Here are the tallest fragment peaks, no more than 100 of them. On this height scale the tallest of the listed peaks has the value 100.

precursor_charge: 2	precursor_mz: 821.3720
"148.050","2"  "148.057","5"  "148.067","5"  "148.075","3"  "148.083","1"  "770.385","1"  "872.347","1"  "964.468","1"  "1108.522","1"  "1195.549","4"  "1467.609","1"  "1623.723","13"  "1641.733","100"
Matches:
  GPYESGSGHSSGLGH(cam)R	35%
Labelled peaks:
  1641.733 p
  1195.549 y(12)
  1108.522 y(11)
  770.385 y(7)
  1467.609 b(15)
  964.468 y(9)
  872.347 b(9)

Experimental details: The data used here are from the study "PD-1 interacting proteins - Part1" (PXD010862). The sample comes from Mus musculus. Protease for the digest: trypsin. Run on Orbitrap Fusion Lumos. Fragments with a clear isotope pattern were recalculated as singly charged ions.